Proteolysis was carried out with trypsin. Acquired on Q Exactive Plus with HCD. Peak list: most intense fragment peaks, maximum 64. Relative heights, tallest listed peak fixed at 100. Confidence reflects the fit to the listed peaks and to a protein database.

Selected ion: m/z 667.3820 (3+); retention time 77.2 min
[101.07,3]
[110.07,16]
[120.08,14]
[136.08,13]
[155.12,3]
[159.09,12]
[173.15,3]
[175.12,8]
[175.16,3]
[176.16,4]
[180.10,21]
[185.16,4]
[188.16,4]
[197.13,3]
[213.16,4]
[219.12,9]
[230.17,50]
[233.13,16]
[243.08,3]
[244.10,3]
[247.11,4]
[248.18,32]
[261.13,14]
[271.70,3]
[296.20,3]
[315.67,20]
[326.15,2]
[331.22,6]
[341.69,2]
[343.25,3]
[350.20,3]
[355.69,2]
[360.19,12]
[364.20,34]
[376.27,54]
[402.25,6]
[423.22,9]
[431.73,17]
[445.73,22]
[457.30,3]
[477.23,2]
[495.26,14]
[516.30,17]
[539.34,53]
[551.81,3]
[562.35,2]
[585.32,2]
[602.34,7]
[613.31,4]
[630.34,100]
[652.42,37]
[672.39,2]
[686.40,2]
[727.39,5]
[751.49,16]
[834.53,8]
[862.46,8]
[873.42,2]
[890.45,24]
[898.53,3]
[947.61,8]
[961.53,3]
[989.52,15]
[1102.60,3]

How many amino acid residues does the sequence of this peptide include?
It contains 13 residues.

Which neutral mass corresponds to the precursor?
1999.124 Da = 3 × (m/z − 1.00728).

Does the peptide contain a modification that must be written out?
Yes. To report: a TMT 6/10/11-plex tag on the N-terminus, oxidation on M9 and a TMT 6/10/11-plex tag on K13.

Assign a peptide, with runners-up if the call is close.
* [+229.1629]-TANNPYVLM[+15.9949]VLYK[+229.1629] - 99%

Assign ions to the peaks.
Y immonium (136.08) | int(VL-CO) (185.16) | int(VL) (213.16) | int(M[+15.9949]V-CO) (219.12) | tag ion (230.17) | int(M[+15.9949]V) (247.11) | int(LM[+15.9949]) (261.13) | b1+ (331.22) | int(PYV) (360.19) | y1+ (376.27) | b2+ (402.25) | b3+ (516.30) | y2+ (539.34) | a4+ (602.34) | b4-NH3+ (613.31) | b4+ (630.34) | y3+ (652.42) | b5+ (727.39) | y4+ (751.49) | y5-CH4SO+ (834.53) | a6+ (862.46) | b6-NH3+ (873.42) | b6+ (890.45) | y5+ (898.53) | y6-CH4SO+ (947.61) | a7+ (961.53) | b7+ (989.52) | b8+ (1102.60)

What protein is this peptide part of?
Lymphocyte cytosolic protein 2 (Lcp2, Q60787), residues 454 to 466 (not unique: other genes encoding it, 1).

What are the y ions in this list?
y1, y2, y3, y4 and y5.